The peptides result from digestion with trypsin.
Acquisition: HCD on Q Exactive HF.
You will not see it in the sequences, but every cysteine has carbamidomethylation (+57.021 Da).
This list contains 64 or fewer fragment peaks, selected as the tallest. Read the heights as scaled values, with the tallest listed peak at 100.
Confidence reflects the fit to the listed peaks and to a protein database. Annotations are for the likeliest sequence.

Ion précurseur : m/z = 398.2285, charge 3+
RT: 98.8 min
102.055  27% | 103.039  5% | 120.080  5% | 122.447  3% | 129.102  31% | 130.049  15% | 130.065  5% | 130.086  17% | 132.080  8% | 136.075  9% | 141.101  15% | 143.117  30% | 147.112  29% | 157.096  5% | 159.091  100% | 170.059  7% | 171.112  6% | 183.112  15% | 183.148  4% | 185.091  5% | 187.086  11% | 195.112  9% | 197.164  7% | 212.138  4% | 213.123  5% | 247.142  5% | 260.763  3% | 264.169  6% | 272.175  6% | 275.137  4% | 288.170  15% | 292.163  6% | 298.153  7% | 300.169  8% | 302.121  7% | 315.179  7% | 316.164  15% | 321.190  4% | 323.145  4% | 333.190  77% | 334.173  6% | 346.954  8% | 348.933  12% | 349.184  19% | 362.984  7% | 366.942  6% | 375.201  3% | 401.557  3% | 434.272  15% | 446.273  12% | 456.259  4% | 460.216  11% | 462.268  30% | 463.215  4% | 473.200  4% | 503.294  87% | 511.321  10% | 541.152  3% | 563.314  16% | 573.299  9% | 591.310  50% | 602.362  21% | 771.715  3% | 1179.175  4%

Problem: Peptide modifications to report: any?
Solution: Negative.

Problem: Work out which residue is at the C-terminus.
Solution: That is lysine (K).

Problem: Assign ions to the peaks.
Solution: 147.112 -> y1, 333.190 -> y2, 446.273 -> y3, 503.294 -> y4, 602.362 -> y5, 292.163 -> b2, 349.184 -> b3, 462.268 -> b4, 591.310 -> b5, 129.102 -> y1-H2O, 130.086 -> y1-NH3, 315.179 -> y2-H2O, 316.164 -> y2-NH3, 275.137 -> b2-NH3, 573.299 -> b5-H2O, 264.169 -> a2, 321.190 -> a3, 434.272 -> a4, 563.314 -> a5, 143.117 -> int(GL-CO), 157.096 -> int(VG), 171.112 -> int(GL), 272.175 -> int(LW-CO), 300.169 -> int(LW), 334.173 -> int(YGL), 456.259 -> int(VGLW), 463.215 -> int(YGLE), 102.055 -> immonium E, 136.075 -> immonium Y, 159.091 -> immonium W

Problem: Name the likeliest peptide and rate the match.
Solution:
1. KYGLEVGLWK: confident, 99%